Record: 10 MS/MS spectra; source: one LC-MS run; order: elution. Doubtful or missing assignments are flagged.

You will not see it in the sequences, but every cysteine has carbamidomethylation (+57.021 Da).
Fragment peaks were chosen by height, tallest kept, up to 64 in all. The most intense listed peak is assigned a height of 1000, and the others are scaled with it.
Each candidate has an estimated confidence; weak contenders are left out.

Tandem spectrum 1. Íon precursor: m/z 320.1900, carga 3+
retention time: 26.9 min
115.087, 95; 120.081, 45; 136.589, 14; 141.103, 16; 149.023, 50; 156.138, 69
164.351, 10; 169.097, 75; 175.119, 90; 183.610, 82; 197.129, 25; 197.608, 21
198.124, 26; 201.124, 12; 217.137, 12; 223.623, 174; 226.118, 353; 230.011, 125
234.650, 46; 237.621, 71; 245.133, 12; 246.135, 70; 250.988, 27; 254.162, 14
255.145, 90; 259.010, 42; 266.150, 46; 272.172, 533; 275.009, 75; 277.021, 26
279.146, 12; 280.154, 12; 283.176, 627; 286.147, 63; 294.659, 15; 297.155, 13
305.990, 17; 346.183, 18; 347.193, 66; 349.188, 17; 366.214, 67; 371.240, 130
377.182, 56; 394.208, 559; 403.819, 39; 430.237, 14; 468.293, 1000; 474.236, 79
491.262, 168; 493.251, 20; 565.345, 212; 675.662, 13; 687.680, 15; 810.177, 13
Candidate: PAPQPPVPR
Confidence: 0.90
Precursor mass error: +8.9 ppm; Taxon: Homo sapiens; Order not shown by the fragments: P1-A2
What each peak is:
115.087, 95 (?); 120.081, 45 (?); 136.589, 14 (y2^2+); 141.103, 16 (a2); 149.023, 50 (?); 156.138, 69 (?)
164.351, 10 (?); 169.097, 75 (b2); 175.119, 90 (y1); 183.610, 82 (?); 197.129, 25 (internal PV); 197.608, 21 (?)
198.124, 26 (internal PQ-CO); 201.124, 12 (?); 217.137, 12 (?); 223.623, 174 (?); 226.118, 353 (internal PQ); 230.011, 125 (?)
234.650, 46 (y4^2+); 237.621, 71 (?); 245.133, 12 (?); 246.135, 70 (?); 250.988, 27 (?); 254.162, 14 (y2-H2O)
255.145, 90 (y2-NH3); 259.010, 42 (?); 266.150, 46 (b3); 272.172, 533 (y2); 275.009, 75 (?); 277.021, 26 (?)
279.146, 12 (?); 280.154, 12 (?); 283.176, 627 (y5^2+); 286.147, 63 (?); 294.659, 15 (?); 297.155, 13 (internal APQ)
305.990, 17 (?); 346.183, 18 (?); 347.193, 66 (?); 349.188, 17 (?); 366.214, 67 (a4); 371.240, 130 (y3)
377.182, 56 (b4-NH3); 394.208, 559 (b4); 403.819, 39 (?); 430.237, 14 (?); 468.293, 1000 (y4); 474.236, 79 (b5-NH3)
491.262, 168 (b5); 493.251, 20 (?); 565.345, 212 (y5); 675.662, 13 (?); 687.680, 15 (?); 810.177, 13 (?)

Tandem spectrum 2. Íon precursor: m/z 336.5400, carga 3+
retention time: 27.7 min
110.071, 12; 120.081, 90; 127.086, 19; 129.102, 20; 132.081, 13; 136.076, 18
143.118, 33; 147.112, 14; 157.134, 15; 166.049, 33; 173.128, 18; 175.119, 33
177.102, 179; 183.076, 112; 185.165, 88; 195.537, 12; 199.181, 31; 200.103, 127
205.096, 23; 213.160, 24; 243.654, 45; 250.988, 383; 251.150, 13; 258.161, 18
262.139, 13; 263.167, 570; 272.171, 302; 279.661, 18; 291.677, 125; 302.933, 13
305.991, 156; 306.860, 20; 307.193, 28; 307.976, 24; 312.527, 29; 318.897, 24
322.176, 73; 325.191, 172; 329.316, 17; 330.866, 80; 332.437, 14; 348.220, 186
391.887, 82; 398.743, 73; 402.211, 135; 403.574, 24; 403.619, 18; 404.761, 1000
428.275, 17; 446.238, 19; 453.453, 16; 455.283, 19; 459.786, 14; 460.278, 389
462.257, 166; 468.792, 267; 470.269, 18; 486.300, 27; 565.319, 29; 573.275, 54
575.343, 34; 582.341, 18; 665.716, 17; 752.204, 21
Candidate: AQLLGPRPR
Confidence: 0.99
Precursor mass error: -5.4 ppm; Taxon: Homo sapiens; Order not shown by the fragments: none
What each peak is:
110.071, 12 (?); 120.081, 90 (?); 127.086, 19 (?); 129.102, 20 (?); 132.081, 13 (?); 136.076, 18 (?)
143.118, 33 (?); 147.112, 14 (?); 157.134, 15 (?); 166.049, 33 (?); 173.128, 18 (?); 175.119, 33 (y1)
177.102, 179 (?); 183.076, 112 (b2-NH3); 185.165, 88 (?); 195.537, 12 (?); 199.181, 31 (?); 200.103, 127 (b2)
205.096, 23 (?); 213.160, 24 (?); 243.654, 45 (?); 250.988, 383 (?); 251.150, 13 (?); 258.161, 18 (?)
262.139, 13 (?); 263.167, 570 (y4^2+); 272.171, 302 (y2); 279.661, 18 (?); 291.677, 125 (y5^2+); 302.933, 13 (?)
305.991, 156 (?); 306.860, 20 (?); 307.193, 28 (?); 307.976, 24 (?); 312.527, 29 (?); 318.897, 24 (?)
322.176, 73 (?); 325.191, 172 (?); 329.316, 17 (?); 330.866, 80 (parent-NH3^3+); 332.437, 14 (?); 348.220, 186 (y6^2+)
391.887, 82 (?); 398.743, 73 (?); 402.211, 135 (?); 403.574, 24 (?); 403.619, 18 (?); 404.761, 1000 (y7^2+)
428.275, 17 (y3); 446.238, 19 (?); 453.453, 16 (?); 455.283, 19 (?); 459.786, 14 (?); 460.278, 389 (y8-NH3^2+)
462.257, 166 (?); 468.792, 267 (y8^2+); 470.269, 18 (?); 486.300, 27 (?); 565.319, 29 (y5-NH3); 573.275, 54 (?)
575.343, 34 (?); 582.341, 18 (?); 665.716, 17 (?); 752.204, 21 (?)

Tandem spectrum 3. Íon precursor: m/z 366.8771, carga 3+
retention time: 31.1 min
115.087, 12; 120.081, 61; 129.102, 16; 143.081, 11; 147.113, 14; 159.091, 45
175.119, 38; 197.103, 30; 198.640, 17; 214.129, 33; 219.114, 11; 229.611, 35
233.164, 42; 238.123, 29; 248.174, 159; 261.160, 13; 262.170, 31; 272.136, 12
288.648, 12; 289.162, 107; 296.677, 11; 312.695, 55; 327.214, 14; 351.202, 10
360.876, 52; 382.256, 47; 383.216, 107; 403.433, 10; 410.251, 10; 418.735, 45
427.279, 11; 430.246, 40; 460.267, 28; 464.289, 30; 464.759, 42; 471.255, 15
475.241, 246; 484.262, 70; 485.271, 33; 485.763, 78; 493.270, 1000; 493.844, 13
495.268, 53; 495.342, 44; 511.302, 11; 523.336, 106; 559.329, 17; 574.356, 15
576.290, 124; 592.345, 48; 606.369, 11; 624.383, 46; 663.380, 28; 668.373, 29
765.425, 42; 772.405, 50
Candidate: LGRPVTWNR
Confidence: 0.99
Precursor mass error: +0.1 ppm; Taxon: Homo sapiens; Order not shown by the fragments: P4-V5
What each peak is:
115.087, 12 (?); 120.081, 61 (?); 129.102, 16 (?); 143.081, 11 (?); 147.113, 14 (?); 159.091, 45 (W immonium)
175.119, 38 (y1); 197.103, 30 (?); 198.640, 17 (?); 214.129, 33 (internal GR); 219.114, 11 (?); 229.611, 35 (y3-NH3^2+)
233.164, 42 (?); 238.123, 29 (y3^2+); 248.174, 159 (?); 261.160, 13 (?); 262.170, 31 (b5^2+); 272.136, 12 (y2-NH3)
288.648, 12 (y4^2+); 289.162, 107 (y2); 296.677, 11 (?); 312.695, 55 (b6^2+); 327.214, 14 (b3); 351.202, 10 (?)
360.876, 52 (parent-H2O^3+); 382.256, 47 (?); 383.216, 107 (?); 403.433, 10 (?); 410.251, 10 (internal GRPV); 418.735, 45 (?)
427.279, 11 (?); 430.246, 40 (?); 460.267, 28 (?); 464.289, 30 (?); 464.759, 42 (y7^2+); 471.255, 15 (?)
475.241, 246 (y3); 484.262, 70 (y8-H2O^2+); 485.271, 33 (?); 485.763, 78 (?); 493.270, 1000 (y8^2+); 493.844, 13 (?)
495.268, 53 (?); 495.342, 44 (a5); 511.302, 11 (?); 523.336, 106 (b5); 559.329, 17 (?); 574.356, 15 (?)
576.290, 124 (y4); 592.345, 48 (?); 606.369, 11 (b6-H2O); 624.383, 46 (b6); 663.380, 28 (?); 668.373, 29 (?)
765.425, 42 (?); 772.405, 50 (y6)

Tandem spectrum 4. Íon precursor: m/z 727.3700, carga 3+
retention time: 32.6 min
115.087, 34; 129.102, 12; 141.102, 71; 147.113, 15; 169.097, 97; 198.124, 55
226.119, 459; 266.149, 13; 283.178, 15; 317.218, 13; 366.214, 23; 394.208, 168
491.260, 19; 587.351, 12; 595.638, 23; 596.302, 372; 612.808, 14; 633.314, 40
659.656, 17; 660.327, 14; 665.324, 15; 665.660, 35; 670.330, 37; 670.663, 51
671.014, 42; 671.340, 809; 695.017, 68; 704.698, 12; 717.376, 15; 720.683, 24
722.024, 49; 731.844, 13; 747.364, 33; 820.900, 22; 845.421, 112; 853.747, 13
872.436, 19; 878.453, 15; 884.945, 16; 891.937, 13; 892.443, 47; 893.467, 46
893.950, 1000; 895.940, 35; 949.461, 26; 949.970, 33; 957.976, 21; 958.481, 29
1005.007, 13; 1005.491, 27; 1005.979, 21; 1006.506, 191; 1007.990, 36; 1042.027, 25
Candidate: PAPQPPVPR[Deamidated]PEHCEGAAAGLK
Confidence: 0.90
Precursor mass error: +1.7 ppm; Taxon: Homo sapiens; Order not shown by the fragments: P6-V7, P8-E14, G15-A18, G19-L20
What each peak is:
115.087, 34 (?); 129.102, 12 (y1-H2O); 141.102, 71 (a2); 147.113, 15 (y1); 169.097, 97 (b2); 198.124, 55 (internal PQ-CO)
226.119, 459 (internal PQ); 266.149, 13 (b3); 283.178, 15 (?); 317.218, 13 (y3); 366.214, 23 (a4); 394.208, 168 (b4)
491.260, 19 (b5); 587.351, 12 (y7); 595.638, 23 (?); 596.302, 372 (?); 612.808, 14 (?); 633.314, 40 (?)
659.656, 17 (?); 660.327, 14 (?); 665.324, 15 (?); 665.660, 35 (?); 670.330, 37 (?); 670.663, 51 (?)
671.014, 42 (?); 671.340, 809 (y19^3+); 695.017, 68 (y20^3+); 704.698, 12 (?); 717.376, 15 (?); 720.683, 24 (?)
722.024, 49 (?); 731.844, 13 (?); 747.364, 33 (y14^2+); 820.900, 22 (?); 845.421, 112 (y16^2+); 853.747, 13 (?)
872.436, 19 (?); 878.453, 15 (?); 884.945, 16 (y17-H2O^2+); 891.937, 13 (?); 892.443, 47 (?); 893.467, 46 (?)
893.950, 1000 (y17^2+); 895.940, 35 (?); 949.461, 26 (y18-NH3^2+); 949.970, 33 (y18-NH3^2+ isotope); 957.976, 21 (y18^2+); 958.481, 29 (y18^2+ isotope)
1005.007, 13 (?); 1005.491, 27 (?); 1005.979, 21 (?); 1006.506, 191 (y19^2+); 1007.990, 36 (?); 1042.027, 25 (y20^2+)

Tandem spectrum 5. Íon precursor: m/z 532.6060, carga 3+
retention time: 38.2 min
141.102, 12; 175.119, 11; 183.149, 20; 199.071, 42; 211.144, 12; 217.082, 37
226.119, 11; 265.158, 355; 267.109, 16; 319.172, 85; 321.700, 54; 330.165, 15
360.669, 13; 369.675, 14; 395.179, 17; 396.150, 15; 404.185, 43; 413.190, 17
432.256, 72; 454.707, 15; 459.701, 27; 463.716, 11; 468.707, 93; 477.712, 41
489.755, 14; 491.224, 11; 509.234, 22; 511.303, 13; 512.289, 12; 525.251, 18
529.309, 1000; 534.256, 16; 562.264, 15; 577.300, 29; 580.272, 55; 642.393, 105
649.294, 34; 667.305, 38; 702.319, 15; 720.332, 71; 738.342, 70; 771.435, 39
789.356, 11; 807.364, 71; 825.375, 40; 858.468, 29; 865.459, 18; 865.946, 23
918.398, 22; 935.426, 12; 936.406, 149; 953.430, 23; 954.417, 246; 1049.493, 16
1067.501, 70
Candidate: EHQ[Deamidated]LASASELPLGSR
Confidence: 0.99
Precursor mass error: +0.7 ppm; Taxon: Homo sapiens; Order not shown by the fragments: E1-H2, G13-S14
What each peak is:
141.102, 12 (?); 175.119, 11 (y1); 183.149, 20 (internal LP-CO); 199.071, 42 (internal SE-H2O); 211.144, 12 (internal LP); 217.082, 37 (internal SE)
226.119, 11 (?); 265.158, 355 (y5^2+); 267.109, 16 (b2); 319.172, 85 (y3); 321.700, 54 (y6^2+); 330.165, 15 (internal SEL)
360.669, 13 (b7-H2O^2+); 369.675, 14 (b7^2+); 395.179, 17 (?); 396.150, 15 (b3); 404.185, 43 (b8-H2O^2+); 413.190, 17 (b8^2+)
432.256, 72 (y4); 454.707, 15 (?); 459.701, 27 (?); 463.716, 11 (?); 468.707, 93 (b9-H2O^2+); 477.712, 41 (b9^2+)
489.755, 14 (?); 491.224, 11 (b4-H2O); 509.234, 22 (b4); 511.303, 13 (y5-H2O); 512.289, 12 (?); 525.251, 18 (b10-H2O^2+)
529.309, 1000 (y5); 534.256, 16 (b10^2+); 562.264, 15 (b5-H2O); 577.300, 29 (?); 580.272, 55 (b5); 642.393, 105 (y6)
649.294, 34 (b6-H2O); 667.305, 38 (b6); 702.319, 15 (?); 720.332, 71 (b7-H2O); 738.342, 70 (b7); 771.435, 39 (y7)
789.356, 11 (?); 807.364, 71 (b8-H2O); 825.375, 40 (b8); 858.468, 29 (y8); 865.459, 18 (?); 865.946, 23 (?)
918.398, 22 (?); 935.426, 12 (?); 936.406, 149 (b9-H2O); 953.430, 23 (?); 954.417, 246 (b9); 1049.493, 16 (b10-H2O)
1067.501, 70 (b10)

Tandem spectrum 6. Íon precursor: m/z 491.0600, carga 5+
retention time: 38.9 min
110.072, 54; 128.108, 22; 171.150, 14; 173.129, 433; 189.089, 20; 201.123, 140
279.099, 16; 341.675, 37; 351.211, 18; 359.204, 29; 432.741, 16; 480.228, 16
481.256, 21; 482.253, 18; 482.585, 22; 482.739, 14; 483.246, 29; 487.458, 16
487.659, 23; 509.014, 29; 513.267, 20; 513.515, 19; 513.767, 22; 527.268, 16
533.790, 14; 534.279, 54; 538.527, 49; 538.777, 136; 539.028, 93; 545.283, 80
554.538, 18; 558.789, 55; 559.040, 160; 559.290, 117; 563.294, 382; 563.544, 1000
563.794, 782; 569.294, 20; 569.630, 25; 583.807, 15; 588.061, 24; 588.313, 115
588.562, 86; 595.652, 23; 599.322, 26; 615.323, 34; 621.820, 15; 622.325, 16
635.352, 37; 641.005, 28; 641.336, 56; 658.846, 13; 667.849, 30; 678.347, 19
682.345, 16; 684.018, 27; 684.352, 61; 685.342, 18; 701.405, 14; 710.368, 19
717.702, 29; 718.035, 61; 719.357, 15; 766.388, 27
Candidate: TVVTEHALHQHTISTLHWSPR picked at isotope +1
Confidence: 0.90
Taxon: Homo sapiens; Order not shown by the fragments: T1-V2, H6-Q10, T12-L16, S19-R21
What each peak is:
110.072, 54 (H immonium); 128.108, 22 (?); 171.150, 14 (?); 173.129, 433 (a2); 189.089, 20 (?); 201.123, 140 (b2)
279.099, 16 (?); 341.675, 37 (y5^2+); 351.211, 18 (?); 359.204, 29 (y3); 432.741, 16 (?); 480.228, 16 (?)
481.256, 21 (?); 482.253, 18 (?); 482.585, 22 (?); 482.739, 14 (?); 483.246, 29 (y8-H2O^2+); 487.458, 16 (parent-NH3^5+)
487.659, 23 (parent-NH3^5+ isotope); 509.014, 29 (?); 513.267, 20 (?); 513.515, 19 (?); 513.767, 22 (?); 527.268, 16 (y4-H2O)
533.790, 14 (?); 534.279, 54 (?); 538.527, 49 (?); 538.777, 136 (?); 539.028, 93 (?); 545.283, 80 (y4)
554.538, 18 (?); 558.789, 55 (b10^2+); 559.040, 160 (?); 559.290, 117 (b10^2+ isotope); 563.294, 382 (?); 563.544, 1000 (?)
563.794, 782 (?); 569.294, 20 (?); 569.630, 25 (?); 583.807, 15 (?); 588.061, 24 (?); 588.313, 115 (?)
588.562, 86 (?); 595.652, 23 (?); 599.322, 26 (y10^2+); 615.323, 34 (?); 621.820, 15 (?); 622.325, 16 (?)
635.352, 37 (?); 641.005, 28 (y16^3+); 641.336, 56 (y16^3+ isotope); 658.846, 13 (y11-H2O^2+); 667.849, 30 (y11^2+); 678.347, 19 (?)
682.345, 16 (y5); 684.018, 27 (y17^3+); 684.352, 61 (y17^3+ isotope); 685.342, 18 (?); 701.405, 14 (?); 710.368, 19 (?)
717.702, 29 (y18^3+); 718.035, 61 (y18^3+ isotope); 719.357, 15 (?); 766.388, 27 (?)

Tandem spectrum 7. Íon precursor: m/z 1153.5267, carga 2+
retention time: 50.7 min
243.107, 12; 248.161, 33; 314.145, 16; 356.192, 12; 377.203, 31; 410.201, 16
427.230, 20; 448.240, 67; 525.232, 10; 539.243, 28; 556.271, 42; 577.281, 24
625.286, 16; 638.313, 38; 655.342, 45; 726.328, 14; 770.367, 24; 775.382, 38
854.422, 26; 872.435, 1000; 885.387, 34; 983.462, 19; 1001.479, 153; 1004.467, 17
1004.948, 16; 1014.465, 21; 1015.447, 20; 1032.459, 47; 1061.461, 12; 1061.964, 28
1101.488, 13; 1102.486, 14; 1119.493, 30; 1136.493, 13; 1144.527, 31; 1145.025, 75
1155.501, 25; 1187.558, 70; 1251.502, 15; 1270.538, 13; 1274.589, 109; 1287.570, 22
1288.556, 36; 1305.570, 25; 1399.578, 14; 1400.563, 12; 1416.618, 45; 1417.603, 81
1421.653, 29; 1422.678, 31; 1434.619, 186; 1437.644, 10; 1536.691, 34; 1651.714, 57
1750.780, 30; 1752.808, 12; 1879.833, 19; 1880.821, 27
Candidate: ALNGAEVDDFSWEPPTEAETK
Confidence: 0.99
Precursor mass error: +0.1 ppm; Taxon: Homo sapiens; Order not shown by the fragments: A1-L2, N3-G4, P15-T16, T20-K21
What each peak is:
243.107, 12 (internal NGA); 248.161, 33 (y2); 314.145, 16 (?); 356.192, 12 (b4); 377.203, 31 (y3); 410.201, 16 (b5-NH3)
427.230, 20 (b5); 448.240, 67 (y4); 525.232, 10 (?); 539.243, 28 (b6-NH3); 556.271, 42 (b6); 577.281, 24 (y5)
625.286, 16 (internal PPTEAE); 638.313, 38 (b7-NH3); 655.342, 45 (b7); 726.328, 14 (?); 770.367, 24 (b8); 775.382, 38 (y7)
854.422, 26 (y8-H2O); 872.435, 1000 (y8); 885.387, 34 (b9); 983.462, 19 (y9-H2O); 1001.479, 153 (y9); 1004.467, 17 (a10)
1004.948, 16 (?); 1014.465, 21 (?); 1015.447, 20 (b10-NH3); 1032.459, 47 (b10); 1061.461, 12 (y19^2+); 1061.964, 28 (y19^2+ isotope)
1101.488, 13 (b11-H2O); 1102.486, 14 (b11-H2O isotope); 1119.493, 30 (b11); 1136.493, 13 (?); 1144.527, 31 (parent-H2O^2+); 1145.025, 75 (parent-NH3^2+)
1155.501, 25 (?); 1187.558, 70 (y10); 1251.502, 15 (?); 1270.538, 13 (?); 1274.589, 109 (y11); 1287.570, 22 (b12-H2O)
1288.556, 36 (b12-NH3); 1305.570, 25 (b12); 1399.578, 14 (?); 1400.563, 12 (?); 1416.618, 45 (b13-H2O); 1417.603, 81 (b13-NH3)
1421.653, 29 (y12); 1422.678, 31 (?); 1434.619, 186 (b13); 1437.644, 10 (?); 1536.691, 34 (y13); 1651.714, 57 (y14)
1750.780, 30 (y15); 1752.808, 12 (?); 1879.833, 19 (y16); 1880.821, 27 (y16 isotope)

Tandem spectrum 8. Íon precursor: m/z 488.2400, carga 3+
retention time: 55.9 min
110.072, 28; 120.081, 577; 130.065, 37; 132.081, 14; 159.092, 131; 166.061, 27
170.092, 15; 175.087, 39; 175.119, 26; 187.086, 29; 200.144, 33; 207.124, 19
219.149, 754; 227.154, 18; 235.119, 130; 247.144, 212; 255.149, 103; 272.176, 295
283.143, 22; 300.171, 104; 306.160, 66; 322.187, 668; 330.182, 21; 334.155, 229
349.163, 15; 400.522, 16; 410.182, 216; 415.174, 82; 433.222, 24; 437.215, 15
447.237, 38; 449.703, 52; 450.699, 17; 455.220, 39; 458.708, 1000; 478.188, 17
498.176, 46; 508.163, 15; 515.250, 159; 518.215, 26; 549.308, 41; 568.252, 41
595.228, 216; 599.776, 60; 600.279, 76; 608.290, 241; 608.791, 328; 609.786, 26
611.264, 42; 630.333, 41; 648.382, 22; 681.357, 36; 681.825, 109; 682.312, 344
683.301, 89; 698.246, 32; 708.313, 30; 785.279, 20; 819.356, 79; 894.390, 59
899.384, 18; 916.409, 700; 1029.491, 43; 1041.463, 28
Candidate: VFWLPHNMDFR picked at isotope +1
Confidence: 0.90
Taxon: Homo sapiens; Order not shown by the fragments: H6-N7
What each peak is:
110.072, 28 (H immonium); 120.081, 577 (F immonium); 130.065, 37 (?); 132.081, 14 (?); 159.092, 131 (W immonium); 166.061, 27 (?)
170.092, 15 (?); 175.087, 39 (?); 175.119, 26 (y1); 187.086, 29 (?); 200.144, 33 (?); 207.124, 19 (internal PH-CO)
219.149, 754 (a2); 227.154, 18 (?); 235.119, 130 (internal PH); 247.144, 212 (b2); 255.149, 103 (?); 272.176, 295 (internal WL-CO)
283.143, 22 (?); 300.171, 104 (internal WL); 306.160, 66 (internal FW-CO); 322.187, 668 (y2); 330.182, 21 (?); 334.155, 229 (internal FW)
349.163, 15 (internal PHN); 400.522, 16 (?); 410.182, 216 (y6^2+); 415.174, 82 (?); 433.222, 24 (b3); 437.215, 15 (y3)
447.237, 38 (internal FWL); 449.703, 52 (y7-H2O^2+); 450.699, 17 (?); 455.220, 39 (?); 458.708, 1000 (y7^2+); 478.188, 17 (?)
498.176, 46 (internal HNMD); 508.163, 15 (?); 515.250, 159 (y8^2+); 518.215, 26 (?); 549.308, 41 (?); 568.252, 41 (y4)
595.228, 216 (internal PHNMD); 599.776, 60 (y9-NH3^2+); 600.279, 76 (y9-NH3^2+ isotope); 608.290, 241 (y9^2+); 608.791, 328 (y9^2+ isotope); 609.786, 26 (?)
611.264, 42 (?); 630.333, 41 (?); 648.382, 22 (?); 681.357, 36 (?); 681.825, 109 (y10^2+); 682.312, 344 (?)
683.301, 89 (?); 698.246, 32 (?); 708.313, 30 (?); 785.279, 20 (?); 819.356, 79 (y6); 894.390, 59 (?)
899.384, 18 (y7-NH3); 916.409, 700 (y7); 1029.491, 43 (y8); 1041.463, 28 (?)

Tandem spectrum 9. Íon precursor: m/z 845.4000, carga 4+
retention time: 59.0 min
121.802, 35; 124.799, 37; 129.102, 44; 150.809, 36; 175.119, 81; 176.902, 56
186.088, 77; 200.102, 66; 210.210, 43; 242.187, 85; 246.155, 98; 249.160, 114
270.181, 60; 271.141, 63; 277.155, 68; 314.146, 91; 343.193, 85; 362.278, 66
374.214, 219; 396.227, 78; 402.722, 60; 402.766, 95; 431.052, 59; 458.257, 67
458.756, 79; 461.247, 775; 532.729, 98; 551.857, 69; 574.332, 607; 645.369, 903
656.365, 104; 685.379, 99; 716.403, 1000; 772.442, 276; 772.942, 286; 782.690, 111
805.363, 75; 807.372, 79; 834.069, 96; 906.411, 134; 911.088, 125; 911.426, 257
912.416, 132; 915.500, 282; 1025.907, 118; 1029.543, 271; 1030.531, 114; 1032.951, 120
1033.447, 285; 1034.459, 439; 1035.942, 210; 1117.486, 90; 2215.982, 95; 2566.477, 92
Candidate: [Carbamyl]-IYCVACQELDSDVDKDNPALNAQAALSQAR
Confidence: 0.60
Next best: IYCVACQELDSDVDK[Carbamyl]DNPALNAQAALSQAR, probability 0.25
The site of the modification is ambiguous.
Taxon: Homo sapiens
What each peak is (first sequence):
121.802, 35 (?); 124.799, 37 (?); 129.102, 44 (a1); 150.809, 36 (?); 175.119, 81 (y1); 176.902, 56 (?)
186.088, 77 (internal NA); 200.102, 66 (internal AQ); 210.210, 43 (?); 242.187, 85 (?); 246.155, 98 (y2); 249.160, 114 (?)
270.181, 60 (?); 271.141, 63 (internal AQA); 277.155, 68 (?); 314.146, 91 (internal NAQ); 343.193, 85 (?); 362.278, 66 (?)
374.214, 219 (y3); 396.227, 78 (internal NPAL); 402.722, 60 (?); 402.766, 95 (?); 431.052, 59 (?); 458.257, 67 (y9^2+)
458.756, 79 (?); 461.247, 775 (y4); 532.729, 98 (?); 551.857, 69 (?); 574.332, 607 (y5); 645.369, 903 (y6)
656.365, 104 (?); 685.379, 99 (?); 716.403, 1000 (y7); 772.442, 276 (?); 772.942, 286 (?); 782.690, 111 (?)
805.363, 75 (?); 807.372, 79 (?); 834.069, 96 (?); 906.411, 134 (?); 911.088, 125 (?); 911.426, 257 (?)
912.416, 132 (?); 915.500, 282 (y9); 1025.907, 118 (?); 1029.543, 271 (y10); 1030.531, 114 (?); 1032.951, 120 (?)
1033.447, 285 (?); 1034.459, 439 (?); 1035.942, 210 (?); 1117.486, 90 (?); 2215.982, 95 (?); 2566.477, 92 (?)

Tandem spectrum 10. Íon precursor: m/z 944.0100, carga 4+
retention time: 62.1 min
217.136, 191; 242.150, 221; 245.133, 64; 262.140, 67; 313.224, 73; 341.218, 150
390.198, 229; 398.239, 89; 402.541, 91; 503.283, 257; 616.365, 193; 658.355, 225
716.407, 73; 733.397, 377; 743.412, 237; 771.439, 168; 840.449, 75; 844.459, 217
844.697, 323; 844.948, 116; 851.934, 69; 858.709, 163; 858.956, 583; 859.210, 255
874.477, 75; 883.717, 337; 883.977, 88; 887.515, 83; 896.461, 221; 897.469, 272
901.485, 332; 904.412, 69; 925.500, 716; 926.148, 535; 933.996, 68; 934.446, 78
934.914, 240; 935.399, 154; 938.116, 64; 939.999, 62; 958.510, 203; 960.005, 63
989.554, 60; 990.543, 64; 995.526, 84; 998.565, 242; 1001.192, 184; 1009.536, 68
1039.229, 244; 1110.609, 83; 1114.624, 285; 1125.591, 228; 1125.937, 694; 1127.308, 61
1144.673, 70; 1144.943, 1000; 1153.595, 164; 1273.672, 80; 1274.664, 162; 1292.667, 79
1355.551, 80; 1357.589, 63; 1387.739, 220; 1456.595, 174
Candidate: VAAVGPYIQVPSAGSFPVLGDPIKPQSLSIASNAAHGR picked at isotope +1
Confidence: 0.90
Taxon: Homo sapiens; Order not shown by the fragments: V1-A3, P6-Y7, P11-A13, G14-F16, P17-L19, G20-S29, I30-R38
What each peak is:
217.136, 191 (?); 242.150, 221 (b3); 245.133, 64 (?); 262.140, 67 (?); 313.224, 73 (a4); 341.218, 150 (b4)
390.198, 229 (?); 398.239, 89 (b5); 402.541, 91 (?); 503.283, 257 (?); 616.365, 193 (?); 658.355, 225 (b7)
716.407, 73 (?); 733.397, 377 (?); 743.412, 237 (y22^3+); 771.439, 168 (b8); 840.449, 75 (y25^3+); 844.459, 217 (?)
844.697, 323 (?); 844.948, 116 (?); 851.934, 69 (?); 858.709, 163 (?); 858.956, 583 (?); 859.210, 255 (?)
874.477, 75 (?); 883.717, 337 (?); 883.977, 88 (?); 887.515, 83 (?); 896.461, 221 (y9); 897.469, 272 (y9 isotope)
901.485, 332 (?); 904.412, 69 (?); 925.500, 716 (y28^3+); 926.148, 535 (?); 933.996, 68 (?); 934.446, 78 (?)
934.914, 240 (?); 935.399, 154 (?); 938.116, 64 (?); 939.999, 62 (?); 958.510, 203 (y29^3+); 960.005, 63 (y19^2+)
989.554, 60 (?); 990.543, 64 (?); 995.526, 84 (?); 998.565, 242 (b10); 1001.192, 184 (y30^3+); 1009.536, 68 (?)
1039.229, 244 (?); 1110.609, 83 (?); 1114.624, 285 (y22^2+); 1125.591, 228 (y33^3+); 1125.937, 694 (?); 1127.308, 61 (?)
1144.673, 70 (?); 1144.943, 1000 (?); 1153.595, 164 (?); 1273.672, 80 (?); 1274.664, 162 (?); 1292.667, 79 (?)
1355.551, 80 (?); 1357.589, 63 (?); 1387.739, 220 (y28^2+); 1456.595, 174 (?)

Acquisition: Origin (species): Homo sapiens. Enzyme used for proteolysis: trypsin. Acquired with HCD fragmentation.